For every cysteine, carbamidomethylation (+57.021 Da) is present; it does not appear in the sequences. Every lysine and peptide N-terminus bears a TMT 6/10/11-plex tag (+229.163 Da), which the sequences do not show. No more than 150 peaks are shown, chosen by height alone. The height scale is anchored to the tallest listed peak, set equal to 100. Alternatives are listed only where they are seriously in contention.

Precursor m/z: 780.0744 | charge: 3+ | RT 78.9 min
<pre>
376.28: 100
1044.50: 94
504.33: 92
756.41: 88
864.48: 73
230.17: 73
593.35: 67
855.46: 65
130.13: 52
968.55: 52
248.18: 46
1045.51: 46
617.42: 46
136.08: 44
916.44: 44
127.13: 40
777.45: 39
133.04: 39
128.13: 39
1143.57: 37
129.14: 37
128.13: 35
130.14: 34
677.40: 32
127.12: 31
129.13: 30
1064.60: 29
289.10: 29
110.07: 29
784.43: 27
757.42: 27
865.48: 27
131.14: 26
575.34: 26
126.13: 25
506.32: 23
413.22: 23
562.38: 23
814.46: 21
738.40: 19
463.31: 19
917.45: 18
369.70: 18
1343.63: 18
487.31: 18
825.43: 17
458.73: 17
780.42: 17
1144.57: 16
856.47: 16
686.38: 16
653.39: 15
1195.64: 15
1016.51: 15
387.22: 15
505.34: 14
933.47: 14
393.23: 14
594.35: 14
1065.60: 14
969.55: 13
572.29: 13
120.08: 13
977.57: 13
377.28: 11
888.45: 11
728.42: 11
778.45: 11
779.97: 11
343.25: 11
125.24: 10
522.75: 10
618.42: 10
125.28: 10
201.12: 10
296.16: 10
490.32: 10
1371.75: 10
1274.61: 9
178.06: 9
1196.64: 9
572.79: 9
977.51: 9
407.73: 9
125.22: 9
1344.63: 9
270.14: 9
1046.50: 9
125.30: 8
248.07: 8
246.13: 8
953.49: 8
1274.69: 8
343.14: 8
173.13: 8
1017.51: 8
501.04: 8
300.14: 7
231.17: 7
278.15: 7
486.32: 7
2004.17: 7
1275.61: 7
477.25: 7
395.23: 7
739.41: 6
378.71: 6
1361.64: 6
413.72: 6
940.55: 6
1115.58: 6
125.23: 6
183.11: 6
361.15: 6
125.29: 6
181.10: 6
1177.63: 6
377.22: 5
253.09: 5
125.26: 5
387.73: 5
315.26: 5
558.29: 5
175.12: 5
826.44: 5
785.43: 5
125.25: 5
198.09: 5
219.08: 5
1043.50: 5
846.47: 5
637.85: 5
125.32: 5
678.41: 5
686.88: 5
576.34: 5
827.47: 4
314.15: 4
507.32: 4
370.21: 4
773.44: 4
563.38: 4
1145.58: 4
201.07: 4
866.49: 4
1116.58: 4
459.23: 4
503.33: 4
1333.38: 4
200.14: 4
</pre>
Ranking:
- YLSYCQVMSLSCLQK 99%
Chemical formula: C97[13C]8H170N22[15N]2O29S3
Calculated mass: 2337.1937 Da
Mass error: +3.3 ppm
Matched intensity: 67%
Cleavages seen: 14 of 14
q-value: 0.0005
Measured neutral mass: 2337.201 Da
Marked peaks: y1 376.28, b6 1044.50, y2 504.33, b4 756.41, y5 864.48, intact tag 230.17, b3 593.35, reporter 130.13, b6 isotope 1045.51, y3 617.42, immonium Y 136.08, b5 916.44, reporter 127.13, y4 777.45, immonium C(cam) 133.04, reporter 128.13, b7 1143.57, reporter 129.14, reporter 128.13, reporter 130.14, reporter 127.12, reporter 129.13, y7 1064.60, internal CQ 289.10, b4 isotope 757.42, y5 isotope 865.48, reporter 131.14, b3-H2O 575.34, reporter 126.13, b2 506.32, b4-H2O 738.40, b5 isotope 917.45, b9-H2O 1343.63, y2-NH3 487.31, b7 isotope 1144.57, y8 1195.64, a6 1016.51, y2 isotope 505.34, b1 393.23, b3 isotope 594.35, y7 isotope 1065.60, y6 977.57, y1 isotope 377.28, a5 888.45, a4 728.42, y4 isotope 778.45, y3 isotope 618.42, internal LS 201.12, b8 1274.61, y8 isotope 1196.64, b9-H2O isotope 1344.63, b6 2nd isotope 1046.50, internal SC 248.07, internal LSC-H2O 343.14, internal LS-CO 173.13, a6 isotope 1017.51, intact tag isotope 231.17, y2-H2O 486.32, b8 isotope 1275.61, b4-H2O isotope 739.41, b9 1361.64, a7 1115.58, internal LS-H2O 183.11, internal LSC 361.15, y8-H2O 1177.63, internal MS 219.08, y5-H2O 846.47, b3-H2O isotope 576.34, b2 isotope 507.32, b7 2nd isotope 1145.58, internal MS-H2O 201.07, y5 2nd isotope 866.49, a7 isotope 1116.58

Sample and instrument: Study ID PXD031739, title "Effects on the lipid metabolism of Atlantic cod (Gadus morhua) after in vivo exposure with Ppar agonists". Biological source: Gadus morhua. Juvenile male Atlantic cod were injected with the Ppar agonists WY-14,643 or GW501516 at low and high dose, or with solvent control. Liver proteomics with TMT 10-plex labelling was used to study effects on lipid metabolism. Sample conditions: material: liver. Peptides were generated by digestion with trypsin. Measured on Q Exactive (HCD).